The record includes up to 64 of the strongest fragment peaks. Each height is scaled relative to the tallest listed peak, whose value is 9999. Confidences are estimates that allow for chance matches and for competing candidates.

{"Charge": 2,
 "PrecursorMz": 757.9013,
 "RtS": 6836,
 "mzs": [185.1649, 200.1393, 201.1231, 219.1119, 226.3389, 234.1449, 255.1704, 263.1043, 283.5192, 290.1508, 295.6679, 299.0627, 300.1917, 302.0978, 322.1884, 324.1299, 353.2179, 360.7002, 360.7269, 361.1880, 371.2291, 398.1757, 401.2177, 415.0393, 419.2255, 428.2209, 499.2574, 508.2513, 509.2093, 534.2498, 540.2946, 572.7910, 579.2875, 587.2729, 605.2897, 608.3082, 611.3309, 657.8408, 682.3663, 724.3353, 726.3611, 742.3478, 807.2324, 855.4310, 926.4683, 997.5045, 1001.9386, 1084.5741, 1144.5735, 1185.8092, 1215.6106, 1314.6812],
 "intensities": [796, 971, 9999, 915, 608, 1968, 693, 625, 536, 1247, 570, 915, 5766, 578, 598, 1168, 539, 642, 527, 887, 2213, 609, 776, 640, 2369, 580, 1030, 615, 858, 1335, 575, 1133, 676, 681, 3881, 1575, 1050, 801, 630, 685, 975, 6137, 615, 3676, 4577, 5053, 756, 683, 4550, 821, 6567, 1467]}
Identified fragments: 234.14 [y2], 419.23 [y4], 534.25 [y5], 605.29 [y6], 742.35 [y7], 855.43 [y8], 428.22 [y8++], 926.47 [y9], 997.50 [y10], 499.26 [y10++], 1144.57 [y11], 572.79 [y11++], 1215.61 [y12], 608.31 [y12++], 1314.68 [y13], 657.84 [y13++], 201.12 [b2], 300.19 [b3], 371.23 [b4], 401.22 [y4-H2O], 587.27 [y6-H2O], 724.34 [y7-H2O], 353.22 [b4-H2O], 219.11 [internal AF], 290.15 [internal AFA], 322.19 [internal ALH], 324.13 [internal HAD], 361.19 [internal AFAA]
Putative peptide: SLVAFAALHADGQSK
Chance of being right: 99%
Molecular formula: C67H107N19O21; Theoretical neutral mass: 1513.7889 Da; Matched intensity: 81%; Cleavages seen: 11 of 14; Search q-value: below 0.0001; Protein match: 3-phosphoshikimate 1-carboxyvinyltransferase (aroA, Q8KB71); Taxon: Chlorobaculum tepidum; Observed mass: 1513.788 Da

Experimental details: In terms of species, the sample is from Chlorobaculum tepidum TLS. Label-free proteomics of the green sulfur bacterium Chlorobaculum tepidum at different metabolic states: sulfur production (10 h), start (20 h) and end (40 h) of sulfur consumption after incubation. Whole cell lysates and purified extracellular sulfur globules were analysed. Conditions of this sample: material: whole cell lysate; time: 40 hours post incubation. The proteins were cleaved with trypsin. Note that fragmentation was by HCD.